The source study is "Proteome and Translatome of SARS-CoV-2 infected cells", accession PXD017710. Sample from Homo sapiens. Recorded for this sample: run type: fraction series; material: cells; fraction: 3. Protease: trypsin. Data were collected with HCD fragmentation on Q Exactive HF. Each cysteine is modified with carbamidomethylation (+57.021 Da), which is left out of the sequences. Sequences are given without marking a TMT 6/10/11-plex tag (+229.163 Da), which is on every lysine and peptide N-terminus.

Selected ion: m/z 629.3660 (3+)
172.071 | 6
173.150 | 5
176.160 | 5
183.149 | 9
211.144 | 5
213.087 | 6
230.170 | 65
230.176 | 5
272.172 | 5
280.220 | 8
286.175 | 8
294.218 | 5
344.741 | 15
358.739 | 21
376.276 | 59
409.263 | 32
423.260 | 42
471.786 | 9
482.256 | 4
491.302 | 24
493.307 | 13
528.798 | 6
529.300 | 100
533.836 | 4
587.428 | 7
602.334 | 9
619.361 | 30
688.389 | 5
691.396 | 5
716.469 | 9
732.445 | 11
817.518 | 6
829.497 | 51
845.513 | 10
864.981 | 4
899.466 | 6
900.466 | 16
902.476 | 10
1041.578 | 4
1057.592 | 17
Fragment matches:
m/z 376.276: y1 +K
m/z 491.302: y2 +D
m/z 619.361: y3 +Q
m/z 732.445: y4 +L
m/z 829.497: y5 +P
m/z 1041.578: y7 +PD
m/z 587.428: b1 +K
m/z 294.218: b1^2
m/z 716.469: b2 +E
m/z 358.739: b2^2
m/z 845.513: b3 +E
m/z 423.260: b3^2
m/z 471.786: b4^2 +P
m/z 1057.592: b5 +D
m/z 529.300: b5^2
m/z 602.334: y3-NH3
m/z 817.518: a3
m/z 183.149: int. PL-CO
m/z 211.144: int. PL
m/z 213.087: int. PD
m/z 230.170: tag ion
Peptide call: KEEPDPLQDK (confident)
PTMs: only the fixed ones | Chemical formula: C75[13C]12H143N16[15N]3O26 | Calculated mass: 1885.0765 Da | Intensity explained: 75% | Measured neutral mass: 1885.076 Da